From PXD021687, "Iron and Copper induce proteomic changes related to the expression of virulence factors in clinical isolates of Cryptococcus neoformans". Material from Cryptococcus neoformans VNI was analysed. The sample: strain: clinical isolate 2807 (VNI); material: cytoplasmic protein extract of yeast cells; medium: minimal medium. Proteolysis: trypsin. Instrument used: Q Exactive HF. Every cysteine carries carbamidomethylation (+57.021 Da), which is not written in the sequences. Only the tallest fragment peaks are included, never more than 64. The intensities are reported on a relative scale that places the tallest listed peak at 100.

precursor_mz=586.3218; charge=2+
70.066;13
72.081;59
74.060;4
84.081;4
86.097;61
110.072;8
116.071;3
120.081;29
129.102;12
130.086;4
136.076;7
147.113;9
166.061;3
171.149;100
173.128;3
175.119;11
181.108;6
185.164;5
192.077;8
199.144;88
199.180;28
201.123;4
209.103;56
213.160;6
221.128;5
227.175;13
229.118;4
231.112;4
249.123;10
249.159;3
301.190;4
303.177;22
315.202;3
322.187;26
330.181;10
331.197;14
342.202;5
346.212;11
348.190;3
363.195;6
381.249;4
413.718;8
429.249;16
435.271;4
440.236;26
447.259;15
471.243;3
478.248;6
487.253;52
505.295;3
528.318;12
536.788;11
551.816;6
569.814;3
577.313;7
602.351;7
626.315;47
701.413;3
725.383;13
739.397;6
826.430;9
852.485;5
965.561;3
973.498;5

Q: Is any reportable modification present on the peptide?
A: No, there is none to report.

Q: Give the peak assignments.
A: 72.081 = V immonium | 74.060 = T immonium | 110.072 = H immonium | 120.081 = F immonium | 171.149 = a2 | 173.128 = TV-CO internal | 175.119 = y1 | 199.144 = b2 | 201.123 = TV internal | 221.128 = FT-CO internal | 231.112 = FT-H2O internal | 249.123 = FT internal | 303.177 = y3 | 330.181 = VFT-H2O internal | 346.212 = b3 | 348.190 = VFT internal | 363.195 = y6(2+) | 413.718 = y7(2+) | 429.249 = b4-H2O | 440.236 = y4 | 447.259 = b4 | 478.248 = y8-H2O(2+) | 487.253 = y8(2+) | 528.318 = b5-H2O | 536.788 = y9(2+) | 577.313 = precursor-H2O(2+) | 626.315 = y5 | 725.383 = y6 | 826.430 = y7 | 973.498 = y8

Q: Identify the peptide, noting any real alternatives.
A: VVFTVWHGAR [near certain]

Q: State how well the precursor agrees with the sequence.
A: The calculated m/z comes out at 586.3222, for an error of -0.7 ppm.

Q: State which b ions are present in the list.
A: b2, b3 and b4.

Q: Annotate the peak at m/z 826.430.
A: It is y7 at m/z 826.430: the last 7 residues (TVWHGAR), charge 1+.